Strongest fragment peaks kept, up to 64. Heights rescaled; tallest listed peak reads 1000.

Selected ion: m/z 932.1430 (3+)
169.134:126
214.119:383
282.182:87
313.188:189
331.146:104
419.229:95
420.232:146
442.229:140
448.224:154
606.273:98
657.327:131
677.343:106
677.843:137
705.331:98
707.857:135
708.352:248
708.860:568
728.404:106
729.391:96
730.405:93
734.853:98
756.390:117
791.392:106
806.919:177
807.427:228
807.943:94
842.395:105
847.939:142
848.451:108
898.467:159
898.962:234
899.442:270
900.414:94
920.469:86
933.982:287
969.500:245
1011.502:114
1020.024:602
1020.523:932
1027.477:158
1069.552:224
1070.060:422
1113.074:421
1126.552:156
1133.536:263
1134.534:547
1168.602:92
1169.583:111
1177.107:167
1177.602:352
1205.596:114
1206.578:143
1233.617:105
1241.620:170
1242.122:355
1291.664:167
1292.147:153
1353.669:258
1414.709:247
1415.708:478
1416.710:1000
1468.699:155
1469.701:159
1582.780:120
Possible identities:
1. VNVEQSVTAATLLDGGIVQGHVDC(cam)VGR	99%
Theoretical neutral mass: 2793.4079 Da
Precursor error: -0.3 ppm
Intensity explained: 54%
Cleavages seen: 18 of 26
Species: Ferrimicrobium acidiphilum
Measured neutral mass: 2793.407 Da
Explained peaks: y5 606.273 | y6 705.331 | y7 842.395 | y9 1027.477 | y10 1126.552 | y13 1353.669 | y13++ 677.343 | y14 1468.699 | y14++ 734.853 | y15++ 791.392 | y16++ 847.939 | y17++ 898.467 | y18++ 933.982 | y19++ 969.500 | y20++ 1020.024 | y21++ 1069.552 | y22++ 1113.074 | y23++ 1177.107 | y24++ 1241.620 | b2 214.119 | b3 313.188 | b4 442.229 | b6 657.327 | b7 756.390 | y20-NH3++ 1011.502 | y23-NH3++ 1168.602 | y13++ isotope 677.843 | y17++ isotope 898.962 | y20++ isotope 1020.523 | y21++ isotope 1070.060 | y23++ isotope 1177.602 | y24++ isotope 1242.122 | y14 isotope 1469.701

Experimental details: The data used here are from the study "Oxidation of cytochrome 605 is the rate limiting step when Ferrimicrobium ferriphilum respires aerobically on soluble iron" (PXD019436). Biological source: Ferrimicrobium acidiphilum DSM 19497. Sample details: strain: DSM 19497; material: cells. For digestion, trypsin was used. These are HCD spectra acquired on Orbitrap Fusion.